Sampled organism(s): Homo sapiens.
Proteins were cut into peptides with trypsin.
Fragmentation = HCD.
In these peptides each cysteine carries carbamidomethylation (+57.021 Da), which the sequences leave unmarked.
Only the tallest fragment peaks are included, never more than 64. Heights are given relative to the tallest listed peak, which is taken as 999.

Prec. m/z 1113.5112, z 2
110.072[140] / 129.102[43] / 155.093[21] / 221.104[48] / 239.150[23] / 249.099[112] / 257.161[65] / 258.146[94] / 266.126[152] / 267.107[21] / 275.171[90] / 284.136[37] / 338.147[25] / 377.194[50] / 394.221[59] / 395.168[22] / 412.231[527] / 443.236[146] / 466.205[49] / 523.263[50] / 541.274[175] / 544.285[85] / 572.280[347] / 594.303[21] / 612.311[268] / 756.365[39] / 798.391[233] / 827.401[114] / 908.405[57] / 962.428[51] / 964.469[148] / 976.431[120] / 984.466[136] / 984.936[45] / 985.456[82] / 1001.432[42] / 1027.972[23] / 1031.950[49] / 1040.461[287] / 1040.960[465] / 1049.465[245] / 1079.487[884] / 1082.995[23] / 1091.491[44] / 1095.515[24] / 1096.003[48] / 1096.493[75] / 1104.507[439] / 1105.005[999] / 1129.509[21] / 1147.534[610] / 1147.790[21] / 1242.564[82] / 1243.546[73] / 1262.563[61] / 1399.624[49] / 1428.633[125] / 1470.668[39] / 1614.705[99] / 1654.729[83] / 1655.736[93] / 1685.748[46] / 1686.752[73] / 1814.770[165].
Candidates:
#1 ATNREPSAHDYWWAEHQK (99%)
Mods: none | Chemical formula: C99H136N30O30 | Monoisotopic mass: 2225.0039 Da | Precursor error: +1.8 ppm | Explained intensity: 86% | Bond coverage: 13 of 17 | Species: Homo sapiens
Peaks accounted for: 275.17 is y2, 412.23 is y3, 541.27 is y4, 612.31 is y5, 798.39 is y6, 984.47 is y7, 1147.53 is y8, 1262.56 is y9, 1399.62 is y10, 1470.67 is y11, 1654.73 is y13, 443.24 is b4, 572.28 is b5, 756.37 is b7, 827.40 is b8, 964.47 is b9, 1079.49 is b10, 1242.56 is b11, 1428.63 is b12, 1614.71 is b13, 1685.75 is b14, 976.43 is b16++, 1040.46 is b17++, 129.10 is y1-H2O, 257.16 is y2-H2O, 258.15 is y2-NH3, 394.22 is y3-H2O, 523.26 is y4-H2O, 594.30 is y5-H2O, 1031.95 is b17-NH3++, 544.29 is a5, 1104.51 is precursor-H2O++, 1105.01 is precursor-NH3++, 249.10 is int EH-H2O, 266.13 is int HQ, 267.11 is int EH, 338.15 is int AEH, 395.17 is int EHQ, 466.21 is int AEHQ, 110.07 is immonium H, 1040.96 is b17++ isotope, 1655.74 is y13 isotope, 1686.75 is b14 isotope